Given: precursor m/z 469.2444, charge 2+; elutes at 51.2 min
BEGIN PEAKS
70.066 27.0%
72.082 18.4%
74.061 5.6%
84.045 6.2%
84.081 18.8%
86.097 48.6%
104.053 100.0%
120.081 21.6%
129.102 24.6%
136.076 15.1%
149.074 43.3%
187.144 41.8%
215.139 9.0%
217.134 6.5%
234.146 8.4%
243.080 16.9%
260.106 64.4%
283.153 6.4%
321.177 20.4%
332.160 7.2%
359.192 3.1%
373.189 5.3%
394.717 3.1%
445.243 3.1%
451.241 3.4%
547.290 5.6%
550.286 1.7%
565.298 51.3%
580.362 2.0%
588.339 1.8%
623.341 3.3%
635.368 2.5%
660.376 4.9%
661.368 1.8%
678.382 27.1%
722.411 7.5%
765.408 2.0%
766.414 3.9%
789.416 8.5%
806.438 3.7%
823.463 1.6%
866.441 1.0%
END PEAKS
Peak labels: y_2 (234.146), y_3 (321.177), y_5 (565.298), y_5 2+ (283.153), y_6 (678.382), y_7 (806.438), b_2 (260.106), b_3 (373.189), y_1-H2O (129.102), y_5-H2O (547.290), y_6-H2O (660.376), y_7-NH3 (789.416), y_7-H2O 2+ (394.717), b_2-NH3 (243.080), internal PFS (332.160), internal LPFS (445.243), imm(P) (70.066), imm(Q-NH3) (84.045), imm(K-NH3) (84.081), imm(L/I) (86.097), imm(M) (104.053), imm(F) (120.081)
Hits:
  MQLPFSSK, probability 0.99
Modifications: none; Chemical formula: C42H68N10O12S; Error: +0.4 ppm; Matched intensity: 73%; Observed mass: 936.474 Da; Order not shown by the fragments: P4-F5, S7-K8

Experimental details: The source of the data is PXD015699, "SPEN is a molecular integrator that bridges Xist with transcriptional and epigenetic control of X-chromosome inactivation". Sample from Mus musculus. Experimental condition: material: nuclear extract; extract: GFP-trap immunoprecipitate. Digestion: trypsin. Spectra were acquired by HCD fragmentation; the instrument was Q Exactive HF-X.